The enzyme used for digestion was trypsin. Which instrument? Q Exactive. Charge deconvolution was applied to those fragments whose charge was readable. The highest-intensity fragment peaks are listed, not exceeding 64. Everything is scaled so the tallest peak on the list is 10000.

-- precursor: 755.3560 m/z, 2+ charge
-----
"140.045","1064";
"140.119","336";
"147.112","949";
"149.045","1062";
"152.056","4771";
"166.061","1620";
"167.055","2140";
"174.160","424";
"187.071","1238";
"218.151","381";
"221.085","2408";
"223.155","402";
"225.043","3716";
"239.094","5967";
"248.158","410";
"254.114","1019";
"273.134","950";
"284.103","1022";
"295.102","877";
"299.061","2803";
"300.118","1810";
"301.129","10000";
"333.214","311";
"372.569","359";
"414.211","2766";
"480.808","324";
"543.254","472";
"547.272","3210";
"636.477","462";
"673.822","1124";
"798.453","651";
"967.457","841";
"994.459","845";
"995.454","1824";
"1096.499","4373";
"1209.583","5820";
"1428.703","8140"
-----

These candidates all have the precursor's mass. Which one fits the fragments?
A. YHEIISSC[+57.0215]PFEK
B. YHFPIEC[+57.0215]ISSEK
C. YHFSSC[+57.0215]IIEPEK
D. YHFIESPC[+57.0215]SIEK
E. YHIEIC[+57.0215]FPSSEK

Selected: E, YHIEIC[+57.0215]FPSSEK. The number of matched b and y ions is 6 for A, 4 for B, 4 for C, 4 for D and 9 for E.

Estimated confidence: 0.99
Assigned peaks:
m/z 147.112: y1+
m/z 273.134: a2+
m/z 301.129: b2+
m/z 414.211: b3+
m/z 543.254: b4+
m/z 547.272: y5+
m/z 673.822: y11++
m/z 967.457: y8+
m/z 1096.499: y9+
m/z 1209.583: y10+